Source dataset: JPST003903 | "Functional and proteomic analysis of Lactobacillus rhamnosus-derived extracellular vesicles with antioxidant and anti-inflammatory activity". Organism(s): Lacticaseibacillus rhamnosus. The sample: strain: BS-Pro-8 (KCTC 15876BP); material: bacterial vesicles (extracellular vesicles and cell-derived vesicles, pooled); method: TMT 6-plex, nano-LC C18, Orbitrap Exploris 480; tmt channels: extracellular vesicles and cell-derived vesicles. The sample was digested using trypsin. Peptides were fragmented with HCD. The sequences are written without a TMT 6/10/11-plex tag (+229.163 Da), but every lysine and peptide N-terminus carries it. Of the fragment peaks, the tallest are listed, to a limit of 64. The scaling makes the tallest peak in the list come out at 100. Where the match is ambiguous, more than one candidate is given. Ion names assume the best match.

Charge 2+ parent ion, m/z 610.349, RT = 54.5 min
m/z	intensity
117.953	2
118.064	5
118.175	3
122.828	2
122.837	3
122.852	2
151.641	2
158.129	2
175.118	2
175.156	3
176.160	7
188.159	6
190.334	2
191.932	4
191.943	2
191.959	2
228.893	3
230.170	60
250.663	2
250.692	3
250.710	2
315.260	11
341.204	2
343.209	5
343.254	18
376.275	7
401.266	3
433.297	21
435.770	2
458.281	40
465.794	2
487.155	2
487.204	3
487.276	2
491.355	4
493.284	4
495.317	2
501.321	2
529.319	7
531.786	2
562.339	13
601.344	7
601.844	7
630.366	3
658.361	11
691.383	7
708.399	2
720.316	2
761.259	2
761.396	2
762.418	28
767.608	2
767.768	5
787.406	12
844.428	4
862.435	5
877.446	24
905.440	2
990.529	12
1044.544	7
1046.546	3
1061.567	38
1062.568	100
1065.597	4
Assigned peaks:
y1: 376.275
y2: 433.297
y3: 562.339
y4: 691.383
y5: 762.418
y6: 877.446
b1: 343.254
b2: 458.281
b3: 529.319
b4: 658.361
b5: 787.406
b6: 844.428
a1: 315.260
a3: 501.321
a4: 630.366
parent-H2O++: 601.344
intact tag: 230.170
parent-H2O++ 13C: 601.844
Call: LDAEEGK, 99%
Modified residues: only the fixed ones; Calculated monoisotopic mass: 1218.6862 Da; Matched intensity: 50%; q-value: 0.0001; Protein's organism: Lacticaseibacillus rhamnosus; Observed mass: 1218.683 Da; Residues whose order the peaks leave open: none